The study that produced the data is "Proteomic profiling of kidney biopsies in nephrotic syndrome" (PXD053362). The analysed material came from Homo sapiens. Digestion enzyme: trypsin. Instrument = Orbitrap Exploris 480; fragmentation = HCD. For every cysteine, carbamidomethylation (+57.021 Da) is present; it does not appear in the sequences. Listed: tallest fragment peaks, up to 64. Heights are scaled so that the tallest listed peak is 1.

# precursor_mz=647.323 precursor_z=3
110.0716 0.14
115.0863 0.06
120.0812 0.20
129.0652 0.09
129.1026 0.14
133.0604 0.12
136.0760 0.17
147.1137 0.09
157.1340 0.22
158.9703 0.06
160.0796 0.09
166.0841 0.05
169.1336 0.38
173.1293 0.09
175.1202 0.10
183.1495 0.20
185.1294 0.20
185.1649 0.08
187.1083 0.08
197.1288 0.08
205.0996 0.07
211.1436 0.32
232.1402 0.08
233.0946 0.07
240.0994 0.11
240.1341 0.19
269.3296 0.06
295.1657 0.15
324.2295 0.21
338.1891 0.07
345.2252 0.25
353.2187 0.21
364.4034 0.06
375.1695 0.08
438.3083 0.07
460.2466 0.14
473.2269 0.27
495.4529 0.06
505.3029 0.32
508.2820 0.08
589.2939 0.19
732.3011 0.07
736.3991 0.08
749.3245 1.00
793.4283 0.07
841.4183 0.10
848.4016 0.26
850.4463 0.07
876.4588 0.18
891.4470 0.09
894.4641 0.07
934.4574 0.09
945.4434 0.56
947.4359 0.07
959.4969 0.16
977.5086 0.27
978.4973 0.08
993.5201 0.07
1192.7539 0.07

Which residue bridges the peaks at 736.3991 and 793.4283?
The observed gap, 57.0292, agrees with the residue mass of glycine (G), 57.0215.

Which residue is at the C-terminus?
The residue is arginine (R).

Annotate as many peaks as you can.
y1+ +R	175.1202
y2+ +G	232.1402
y3+ +I	345.2252
y4+ +D	460.2466
y5+ +E	589.2939
y6+ +C	749.3245
y6++	375.1695
y7+ +V	848.4016
y8+ +P	945.4434
y8++	473.2269
b2+ +AL	185.1294
b5+ +VSH	508.2820
b7+ +LD	736.3991
b8+ +G	793.4283
b9+ +T	894.4641
y6-NH3+	732.3011
b4-H2O+	353.2187
b9-H2O+	876.4588
b10-H2O+	977.5086
a2+	157.1340
internal PV-CO	169.1336
internal VS	187.1083
internal PV	197.1288
imm. H	110.0716

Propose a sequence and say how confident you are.
1. ALVSHLDGTTPVCEDIGR (confident, 99%)

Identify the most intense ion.
At m/z 749.3245 the ion is y6+, which denotes the last 6 residues (CEDIGR), charge 1+.

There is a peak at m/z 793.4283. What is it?
For m/z 793.4283, the assignment is b8+: the first 8 residues (ALVSHLDG), charge 1+.